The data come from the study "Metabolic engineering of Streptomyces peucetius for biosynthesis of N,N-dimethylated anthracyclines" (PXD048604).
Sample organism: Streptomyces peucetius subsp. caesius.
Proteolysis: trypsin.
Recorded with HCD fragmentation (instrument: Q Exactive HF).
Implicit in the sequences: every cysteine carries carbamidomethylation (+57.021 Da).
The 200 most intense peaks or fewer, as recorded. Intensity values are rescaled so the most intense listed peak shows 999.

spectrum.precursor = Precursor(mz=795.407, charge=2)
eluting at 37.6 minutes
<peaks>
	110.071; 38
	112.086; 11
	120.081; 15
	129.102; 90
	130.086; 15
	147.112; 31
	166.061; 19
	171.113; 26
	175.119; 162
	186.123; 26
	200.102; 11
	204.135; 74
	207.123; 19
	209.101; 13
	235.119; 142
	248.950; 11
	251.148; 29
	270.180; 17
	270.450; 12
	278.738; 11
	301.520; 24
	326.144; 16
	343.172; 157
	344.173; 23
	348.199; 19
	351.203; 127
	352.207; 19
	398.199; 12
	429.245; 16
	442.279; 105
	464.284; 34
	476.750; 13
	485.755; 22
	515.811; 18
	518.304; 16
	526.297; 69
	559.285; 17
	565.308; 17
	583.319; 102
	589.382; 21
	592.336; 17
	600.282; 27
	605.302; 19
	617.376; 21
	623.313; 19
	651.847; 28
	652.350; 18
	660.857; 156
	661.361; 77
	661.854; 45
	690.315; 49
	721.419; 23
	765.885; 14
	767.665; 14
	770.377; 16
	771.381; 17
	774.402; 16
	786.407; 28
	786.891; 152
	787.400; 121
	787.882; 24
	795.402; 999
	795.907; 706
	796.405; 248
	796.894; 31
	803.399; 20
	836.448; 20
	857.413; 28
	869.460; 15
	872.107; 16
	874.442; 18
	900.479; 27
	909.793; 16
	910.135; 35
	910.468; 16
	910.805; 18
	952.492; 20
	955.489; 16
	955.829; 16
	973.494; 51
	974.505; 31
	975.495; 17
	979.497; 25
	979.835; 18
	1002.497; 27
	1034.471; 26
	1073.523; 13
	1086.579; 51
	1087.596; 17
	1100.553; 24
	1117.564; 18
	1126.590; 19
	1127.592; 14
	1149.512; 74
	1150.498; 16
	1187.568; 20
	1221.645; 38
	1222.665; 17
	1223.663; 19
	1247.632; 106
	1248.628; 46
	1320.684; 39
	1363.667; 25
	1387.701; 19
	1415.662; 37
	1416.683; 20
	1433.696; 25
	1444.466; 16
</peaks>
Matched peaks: 175.119 = y1 +R, 900.479 = y8, 1100.553 = y10 +AE, 1247.632 = y11 +F, 1433.696 = y13 +AD, 343.172 = b3 +RAD, 690.315 = b6 +FAE, 803.399 = b7 +I, 874.442 = b8 +A, 1002.497 = b9 +Q, 1073.523 = b10 +A, 1187.568 = b11 +N, 1415.662 = b13 +VE, 770.377 = y7-NH3, 1416.683 = y13-NH3, 326.144 = b3-NH3, 857.413 = b8-NH3, 974.505 = a9, 786.407 = p-H2O^2+, 786.891 = p-NH3^2+, 795.402 = p^2+, 112.086 = imm(R-NH3), 120.081 = imm(F), 344.173 = b3 isotope, 787.400 = p-NH3^2+ isotope, 795.907 = p^2+ isotope, 796.405 = p^2+ 2nd isotope, 1248.628 = y11 isotope
Matches:
- RADFAEIAQANVER, probability 99%
Modified residues: none
Elemental formula: C67H108N22O23
Theoretical neutral mass: 1588.7958 Da
Matched intensity: 56%
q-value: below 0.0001
Source protein: tRNA (adenine(58)-N(1))-methyltransferase TrmI (OGH68_06905, A0ABY6I380)
Location: 140-153
Precursor neutral mass: 1588.799 Da
Order not fixed by the main ion series: A2-D3, A5-E6, V12-E13
Probable second peptide in the scan: IGVPHLHDEKIFGK [z=2] - 147.112 = y1, 171.113 = b2, 204.135 = y2, 270.180 = b3, 351.203 = y3, 464.284 = y4, 617.376 = b6, 721.419 = y6, 836.448 = y7, 869.460 = b8, 1126.590 = b10